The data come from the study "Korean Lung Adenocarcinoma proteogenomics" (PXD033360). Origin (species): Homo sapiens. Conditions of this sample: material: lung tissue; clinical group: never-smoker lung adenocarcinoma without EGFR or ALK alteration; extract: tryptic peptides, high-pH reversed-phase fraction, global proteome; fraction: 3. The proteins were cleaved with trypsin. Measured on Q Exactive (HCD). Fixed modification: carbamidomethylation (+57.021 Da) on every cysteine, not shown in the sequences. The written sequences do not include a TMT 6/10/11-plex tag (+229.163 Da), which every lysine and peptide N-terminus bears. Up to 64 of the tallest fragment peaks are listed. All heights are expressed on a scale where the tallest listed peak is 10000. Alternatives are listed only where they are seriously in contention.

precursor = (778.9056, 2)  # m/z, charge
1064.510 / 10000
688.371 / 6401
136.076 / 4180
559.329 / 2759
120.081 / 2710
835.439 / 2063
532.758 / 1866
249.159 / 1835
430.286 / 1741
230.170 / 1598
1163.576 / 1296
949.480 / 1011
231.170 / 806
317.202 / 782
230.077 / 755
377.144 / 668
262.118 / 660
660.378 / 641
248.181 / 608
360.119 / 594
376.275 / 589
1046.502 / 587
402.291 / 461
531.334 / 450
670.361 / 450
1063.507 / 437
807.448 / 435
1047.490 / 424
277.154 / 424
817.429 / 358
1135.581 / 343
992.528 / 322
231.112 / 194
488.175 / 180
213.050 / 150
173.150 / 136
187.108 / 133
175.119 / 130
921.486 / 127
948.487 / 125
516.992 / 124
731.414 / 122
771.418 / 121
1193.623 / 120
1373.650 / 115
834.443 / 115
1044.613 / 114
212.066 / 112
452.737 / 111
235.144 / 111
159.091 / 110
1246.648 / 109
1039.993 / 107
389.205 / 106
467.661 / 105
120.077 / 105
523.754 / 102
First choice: SLEEFNDVYLV (high, 99%)
Modified residues: only the fixed ones | Theoretical neutral mass: 1555.7973 Da | Bond coverage: 9 of 10 | From protein: Mitogen-activated protein kinase 14 (MAPK14, Q16539) | Precursor neutral mass: 1555.797 Da
Interpreted peaks: 1064.510 = b7, 688.371 = b4, 136.076 = Y immonium, 559.329 = b3, 120.081 = F immonium, 835.439 = b5, 249.159 = int YL-28, 430.286 = b2, 230.170 = cleaved tag, 1163.576 = b8, 949.480 = b6, 231.170 = y2, 317.202 = b1, 230.077 = int ND, 377.144 = int FND, 262.118 = int FN, 660.378 = a4, 1046.502 = b7-18, 402.291 = a2, 531.334 = a3, 670.361 = b4-18, 807.448 = a5, 1047.490 = b7-17, 277.154 = int YL, 817.429 = b5-18, 1135.581 = a8, 921.486 = a6